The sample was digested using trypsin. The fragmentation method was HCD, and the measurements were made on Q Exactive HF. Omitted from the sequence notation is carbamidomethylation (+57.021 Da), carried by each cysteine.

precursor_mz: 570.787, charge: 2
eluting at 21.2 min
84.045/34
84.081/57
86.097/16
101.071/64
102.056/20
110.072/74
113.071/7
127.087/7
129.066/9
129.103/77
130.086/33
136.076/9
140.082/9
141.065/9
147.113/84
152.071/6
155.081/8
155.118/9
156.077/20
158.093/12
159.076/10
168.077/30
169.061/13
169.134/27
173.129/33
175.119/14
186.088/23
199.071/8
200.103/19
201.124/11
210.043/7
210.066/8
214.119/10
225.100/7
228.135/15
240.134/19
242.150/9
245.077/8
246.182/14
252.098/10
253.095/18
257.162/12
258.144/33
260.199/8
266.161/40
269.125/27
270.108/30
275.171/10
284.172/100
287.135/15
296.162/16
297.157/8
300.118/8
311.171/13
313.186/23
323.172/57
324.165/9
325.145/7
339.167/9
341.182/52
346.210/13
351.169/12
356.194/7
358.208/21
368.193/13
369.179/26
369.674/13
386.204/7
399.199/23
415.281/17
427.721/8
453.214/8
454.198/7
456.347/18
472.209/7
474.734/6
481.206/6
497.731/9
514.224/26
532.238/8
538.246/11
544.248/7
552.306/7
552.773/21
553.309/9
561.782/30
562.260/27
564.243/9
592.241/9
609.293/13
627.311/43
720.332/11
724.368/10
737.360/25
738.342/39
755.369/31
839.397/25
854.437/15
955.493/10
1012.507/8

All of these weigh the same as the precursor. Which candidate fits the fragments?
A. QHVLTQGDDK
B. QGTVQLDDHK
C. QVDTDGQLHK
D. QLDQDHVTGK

It's B: QGTVQLDDHK.

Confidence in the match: 99%
Fragment matches: 284.17 = y2+ | 147.11 = y1+ | 129.10 = y1-H2O+ | 110.07 = immonium H | 101.07 = a1+ | 84.08 = immonium K-NH3 | 627.31 = y5+ | 266.16 = y2-H2O+ | 738.34 = y6-NH3+ | 84.05 = immonium Q-NH3 | 130.09 = y1-NH3+ | 258.14 = internal GTV | 173.13 = internal TV-CO | 755.37 = y6+ | 270.11 = b3-NH3+ | 168.08 = b2-H2O+ | 561.78 = parent-H2O++ | 269.13 = b3-H2O+ | 369.18 = b4-NH3+ | 514.22 = y4+ | 737.36 = y6-H2O+ | 839.40 = b8-H2O+ | 186.09 = b2+ | 399.20 = y3+ | 358.21 = a4+ | 240.13 = internal GTV-H2O | 253.10 = internal DH | 86.10 = immonium L/I | 854.44 = y7+ | 287.14 = b3+ | 228.14 = internal VQ | 368.19 = b4-H2O+ | 169.06 = b2-NH3+ | 369.67 = y6-NH3++ | 158.09 = a2+ | 201.12 = internal TV | 955.49 = y8+ | 159.08 = internal GT | 724.37 = b7-H2O+ | 497.73 = b9++ | 242.15 = internal QL | 141.07 = internal GT-H2O | 1012.51 = y9+ | 427.72 = y7++ | 386.20 = b4+ | 225.10 = internal DH-CO | 481.21 = internal LDDH